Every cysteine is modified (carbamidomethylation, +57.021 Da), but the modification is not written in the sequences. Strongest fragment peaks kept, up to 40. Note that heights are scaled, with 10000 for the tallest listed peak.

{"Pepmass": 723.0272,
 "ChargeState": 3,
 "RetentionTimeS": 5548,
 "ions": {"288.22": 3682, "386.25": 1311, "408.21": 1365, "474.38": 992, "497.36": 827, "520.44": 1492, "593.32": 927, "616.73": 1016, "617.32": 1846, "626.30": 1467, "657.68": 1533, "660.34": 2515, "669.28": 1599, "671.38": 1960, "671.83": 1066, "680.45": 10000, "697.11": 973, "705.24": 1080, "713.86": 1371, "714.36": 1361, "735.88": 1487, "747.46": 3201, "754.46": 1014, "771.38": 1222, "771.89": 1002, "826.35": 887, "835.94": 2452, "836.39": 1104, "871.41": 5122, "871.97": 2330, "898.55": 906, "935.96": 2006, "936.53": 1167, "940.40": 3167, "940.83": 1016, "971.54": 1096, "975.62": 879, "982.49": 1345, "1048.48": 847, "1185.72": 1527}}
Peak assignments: 680.45 (y18^3+), 871.41 (y15^2+), 288.22 (y2), 747.46 (y6), 940.40 (b18^2+), 660.34 (y5), 835.94 (y14^2+), 935.96 (y16^2+), 671.38 (y11^2+), 1185.72 (y10), 735.88 (y12^2+), 626.30 (b7), 408.21 (b5-H2O), 982.49 (b10), 386.25 (y3-NH3), 771.38 (y13^2+), 971.54 (y17^2+), 754.46 (b15^2+), 474.38 (y4), 593.32 (y10^2+), 826.35 (b9), 975.62 (y8), 1048.48 (y19^2+), 497.36 (b6)
Candidates: {"AGPAEAEAERPIDISWADIR": 0.99}
Modified residues: none
Theoretical neutral mass: 2166.0705 Da
Error: -5.0 ppm
Backbone bonds with an ion: 15 of 19
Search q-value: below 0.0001
Species: Prymnesium parvum
Order not fixed by the main ion series: P11-I12, D13-I14, A17-D18, I19-R20

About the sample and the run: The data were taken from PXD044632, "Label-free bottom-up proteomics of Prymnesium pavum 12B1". Organism: Prymnesium parvum. Experimental condition: strain: 12B1; material: lyophilized cell pellet; extract: tryptic peptides (urea/SDS lysate). Digestion was done with trypsin. The instrument was Orbitrap Fusion, and the fragmentation method was CID. The fragment scans are low resolution (about ±0.5 m/z).